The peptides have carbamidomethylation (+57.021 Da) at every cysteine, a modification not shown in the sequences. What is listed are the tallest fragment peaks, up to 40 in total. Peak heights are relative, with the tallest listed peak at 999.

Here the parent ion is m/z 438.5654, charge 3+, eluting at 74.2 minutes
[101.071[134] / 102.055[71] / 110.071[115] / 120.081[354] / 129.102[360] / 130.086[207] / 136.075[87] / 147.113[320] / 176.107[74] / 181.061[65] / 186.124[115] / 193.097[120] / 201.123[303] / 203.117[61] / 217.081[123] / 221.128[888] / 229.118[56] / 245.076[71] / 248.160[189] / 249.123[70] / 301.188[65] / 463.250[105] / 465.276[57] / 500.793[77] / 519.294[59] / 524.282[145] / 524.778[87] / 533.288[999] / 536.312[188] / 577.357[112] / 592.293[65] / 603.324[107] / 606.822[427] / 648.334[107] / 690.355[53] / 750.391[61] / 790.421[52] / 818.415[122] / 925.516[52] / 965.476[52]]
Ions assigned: immonium Q 101.071, immonium E 102.055, immonium F 120.081, y1-H2O 129.102, y1-NH3 130.086, y1 147.113, internal-ES 217.081, a2 221.128, y2 248.160, b2 249.123, y4 463.250, y9-H2O^2 524.282, y9-NH3^2 524.778, y9^2 533.288, y5 592.293, y10^2 606.822
Candidate: TFFRGLESQTK, 0.99
Modified residues: none | Formula: C59H92N16O18 | Calculated mass: 1312.6776 Da | Mass error: -2.4 ppm | Order not shown by the fragments: F3-L6, S8-Q9

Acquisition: The sample derives from Homo sapiens. The sample: material: brain; extract: sarkosyl-insoluble fraction; clinical group: Parkinson's disease; method: label-free LC-MS/MS, Q Exactive Plus. For digestion, trypsin was used. Ion dissociation was performed by HCD.